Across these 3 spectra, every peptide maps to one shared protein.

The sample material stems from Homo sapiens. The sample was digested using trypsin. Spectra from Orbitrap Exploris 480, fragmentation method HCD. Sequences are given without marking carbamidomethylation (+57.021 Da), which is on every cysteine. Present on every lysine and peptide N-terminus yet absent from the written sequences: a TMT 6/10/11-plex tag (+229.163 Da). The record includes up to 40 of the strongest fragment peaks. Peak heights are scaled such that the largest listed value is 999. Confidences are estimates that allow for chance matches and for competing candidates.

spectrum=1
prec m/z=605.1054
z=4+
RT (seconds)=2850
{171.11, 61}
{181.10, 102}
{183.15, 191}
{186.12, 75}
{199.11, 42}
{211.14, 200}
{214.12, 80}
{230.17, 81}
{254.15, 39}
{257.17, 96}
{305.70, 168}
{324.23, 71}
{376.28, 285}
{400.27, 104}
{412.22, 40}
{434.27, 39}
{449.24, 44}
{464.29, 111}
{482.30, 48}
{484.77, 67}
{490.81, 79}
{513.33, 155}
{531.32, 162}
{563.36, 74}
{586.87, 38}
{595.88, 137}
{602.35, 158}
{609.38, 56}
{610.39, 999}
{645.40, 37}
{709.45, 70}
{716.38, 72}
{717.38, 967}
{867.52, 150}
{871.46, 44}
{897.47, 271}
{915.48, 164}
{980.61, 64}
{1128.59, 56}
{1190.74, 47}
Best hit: GIMADPTVNVPLLGTVPHK
Certainty: very strong, 99%
Identified fragments:
  171.11 internal LG
  181.10 internal PT-H2O
  183.15 internal PL-CO
  186.12 internal VN-CO
  199.11 internal PT
  211.14 internal PL
  214.12 internal VN
  230.17 whole tag
  257.17 y2++
  305.70 y3++
  324.23 internal PLL
  376.28 y1+
  400.27 b2+
  412.22 internal PTVN
  434.27 y6++
  482.30 y7-NH3++
  490.81 y7++
  513.33 y2+
  531.32 b3+
  586.87 y9-H2O++
  595.88 y9++
  602.35 b4+
  610.39 y3+
  709.45 y4+
  717.38 b5+
  867.52 y6+
  897.47 b7-H2O+
  915.48 b7+
  980.61 y7+
  1128.59 b9+
  1190.74 y9+

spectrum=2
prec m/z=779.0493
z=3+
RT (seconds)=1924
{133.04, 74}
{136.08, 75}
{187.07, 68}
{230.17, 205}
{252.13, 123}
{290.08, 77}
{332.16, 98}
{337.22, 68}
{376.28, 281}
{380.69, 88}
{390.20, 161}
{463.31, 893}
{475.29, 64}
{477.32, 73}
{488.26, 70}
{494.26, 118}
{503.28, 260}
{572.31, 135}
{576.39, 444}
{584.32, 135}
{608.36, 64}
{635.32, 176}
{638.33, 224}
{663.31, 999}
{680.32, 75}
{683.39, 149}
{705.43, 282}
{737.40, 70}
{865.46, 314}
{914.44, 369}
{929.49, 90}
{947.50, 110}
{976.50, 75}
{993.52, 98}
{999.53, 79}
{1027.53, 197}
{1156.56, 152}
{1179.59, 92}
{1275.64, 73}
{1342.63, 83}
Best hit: CICPPGLEGEQCEISK
Certainty: strong, 90%
Identified fragments:
  133.04 immonium C(cam)
  187.07 internal EG
  230.17 whole tag
  252.13 internal PPG
  290.08 internal CE
  376.28 y1+
  390.20 b1+
  463.31 y2+
  475.29 a2+
  488.26 y6-H2O++
  494.26 internal PPGLE
  503.28 b2+
  576.39 y3+
  635.32 a3+
  663.31 b3+
  705.43 y4+
  865.46 y5+
  914.44 b6+
  976.50 y6-NH3+
  993.52 y6+
  999.53 a7+
  1027.53 b7+
  1156.56 b8+
  1179.59 y8+
  1342.63 b10+

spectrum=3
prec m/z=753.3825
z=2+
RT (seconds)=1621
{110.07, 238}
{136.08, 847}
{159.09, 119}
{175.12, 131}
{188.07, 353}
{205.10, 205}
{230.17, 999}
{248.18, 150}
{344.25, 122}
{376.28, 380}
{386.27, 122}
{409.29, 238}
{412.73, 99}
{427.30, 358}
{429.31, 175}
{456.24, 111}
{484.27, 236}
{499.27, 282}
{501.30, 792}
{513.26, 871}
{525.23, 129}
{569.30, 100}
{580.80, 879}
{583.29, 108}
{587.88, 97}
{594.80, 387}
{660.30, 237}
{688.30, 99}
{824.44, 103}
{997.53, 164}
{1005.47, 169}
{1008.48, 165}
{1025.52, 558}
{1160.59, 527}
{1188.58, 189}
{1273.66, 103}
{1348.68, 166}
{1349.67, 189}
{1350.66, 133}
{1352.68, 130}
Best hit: RDPPESNYIW
Certainty: very strong, 99%
Identified fragments:
  136.08 immonium Y
  159.09 immonium W
  205.10 y1+
  230.17 whole tag
  386.27 b1+
  412.73 b5++
  456.24 b6++
  484.27 b2-NH3+
  501.30 b2+
  513.26 b7++
  525.23 internal PPESN
  594.80 b8++
  824.44 b5+
  997.53 a7+
  1005.47 y8+
  1008.48 b7-NH3+
  1025.52 b7+
  1160.59 a8+
  1188.58 b8+

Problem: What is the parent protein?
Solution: Wnt inhibitory factor 1 (WIF1, Q9Y5W5).

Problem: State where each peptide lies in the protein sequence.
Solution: GIMADPTVNVPLLGTVPHK (112-130), CICPPGLEGEQCEISK (262-277), RDPPESNYIW (370-379).

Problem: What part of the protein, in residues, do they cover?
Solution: 45/379 residues (12%).